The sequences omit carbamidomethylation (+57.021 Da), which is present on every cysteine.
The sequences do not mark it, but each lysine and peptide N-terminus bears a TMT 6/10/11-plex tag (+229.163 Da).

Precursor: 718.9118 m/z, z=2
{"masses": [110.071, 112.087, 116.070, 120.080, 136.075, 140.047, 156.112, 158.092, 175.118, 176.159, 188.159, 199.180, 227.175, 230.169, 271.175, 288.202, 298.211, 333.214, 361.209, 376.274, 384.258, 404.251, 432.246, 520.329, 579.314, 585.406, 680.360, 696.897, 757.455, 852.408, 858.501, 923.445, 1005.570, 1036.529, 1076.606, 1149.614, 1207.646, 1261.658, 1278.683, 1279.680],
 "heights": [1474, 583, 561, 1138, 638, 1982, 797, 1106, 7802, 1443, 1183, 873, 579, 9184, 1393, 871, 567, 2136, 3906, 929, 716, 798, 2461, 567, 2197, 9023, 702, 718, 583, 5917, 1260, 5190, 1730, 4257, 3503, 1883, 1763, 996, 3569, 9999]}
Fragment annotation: y1 175.118, y2 288.202, y5 585.406, y7 757.455, y8 858.501, y9 1005.570, y10 1076.606, b1 361.209, b2 432.246, b3 579.314, b4 680.360, b6 852.408, b7 923.445, b8 1036.529, b9 1149.614, y1-NH3 158.092, y2-NH3 271.175, y3-NH3 384.258, a1 333.214, a2 404.251, internal-LL-CO 199.180, internal-LL 227.175, internal-ALL 298.211, R-NH3 immonium 112.087, F immonium 120.080, intact tag 230.169
Putative IDs: {"MAFTGDALLIR": "99%"}
Modifications: only the fixed ones | Chemical formula: C62[13C]4H110N15[15N]O17S | Monoisotopic mass: 1435.8060 Da | Error: +2.1 ppm | Share of listed intensity explained: 73% | Bonds covered: 9 of 10 | Protein: Persulfide dioxygenase ETHE1, mitochondrial (NEMVEDRAFT_v1g184895, A7S2J6) | Location: 130-140 | Residues whose order the peaks leave open: G5-D6

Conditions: Sampled organism(s): Nematostella vectensis. Enzymatic digestion was performed using trypsin. Instrument of acquisition: Q Exactive.